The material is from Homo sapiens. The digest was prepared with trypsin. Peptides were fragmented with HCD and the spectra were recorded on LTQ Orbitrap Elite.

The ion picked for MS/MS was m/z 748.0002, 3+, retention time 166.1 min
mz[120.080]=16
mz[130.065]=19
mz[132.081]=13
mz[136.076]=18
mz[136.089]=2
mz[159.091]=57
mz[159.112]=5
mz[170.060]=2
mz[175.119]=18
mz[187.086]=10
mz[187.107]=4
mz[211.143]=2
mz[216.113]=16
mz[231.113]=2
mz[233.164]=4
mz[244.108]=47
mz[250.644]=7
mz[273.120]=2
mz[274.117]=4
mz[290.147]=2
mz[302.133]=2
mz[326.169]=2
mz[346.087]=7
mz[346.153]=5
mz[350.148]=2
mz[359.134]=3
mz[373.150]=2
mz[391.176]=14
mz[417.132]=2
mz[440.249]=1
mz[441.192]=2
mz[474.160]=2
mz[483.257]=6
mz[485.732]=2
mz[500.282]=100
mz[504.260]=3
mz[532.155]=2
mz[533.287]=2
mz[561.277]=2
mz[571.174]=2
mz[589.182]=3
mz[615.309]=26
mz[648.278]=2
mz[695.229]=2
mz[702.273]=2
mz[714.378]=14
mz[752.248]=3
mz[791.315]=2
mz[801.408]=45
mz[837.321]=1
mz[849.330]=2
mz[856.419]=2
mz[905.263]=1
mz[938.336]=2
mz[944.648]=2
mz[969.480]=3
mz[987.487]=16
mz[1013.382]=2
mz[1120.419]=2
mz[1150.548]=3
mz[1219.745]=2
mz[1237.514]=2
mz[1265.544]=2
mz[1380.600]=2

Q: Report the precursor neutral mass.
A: It is 2240.979 Da, since (m/z − 1.00728) × 3 gives that value.

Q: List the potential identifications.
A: {"GWFLGWDDDYWSVDPLDR": "99%"}

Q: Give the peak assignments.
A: 175.119 y1 +R; 290.147 y2 +D; 500.282 y4 +PL; 250.644 y4^2+; 615.309 y5 +D; 714.378 y6 +V; 801.408 y7 +S; 987.487 y8 +W; 1150.548 y9 +Y; 1380.600 y11 +DD; 244.108 b2 +GW; 391.176 b3 +F; 504.260 b4 +L; 561.277 b5 +G; 273.120 y2-NH3; 483.257 y4-NH3; 969.480 y8-H2O; 485.732 y8-NH3^2+; 216.113 a2; 533.287 a5; 159.112 int. SV-CO; 187.107 int. SV; 211.143 int. PL; 274.117 int. WS; 302.133 int. SVD; 326.169 int. DPL; 346.087 int. DDD; 350.148 int. YW; 359.134 int. GWD; 474.160 int. GWDD; 120.080 imm. F; 136.076 imm. Y; 159.091 imm. W

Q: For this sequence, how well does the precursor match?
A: Using the theoretical m/z of 748.0007, one obtains an error of -0.7 ppm.

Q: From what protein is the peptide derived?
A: Gelsolin (GSN, P06396), residues 758 to 775.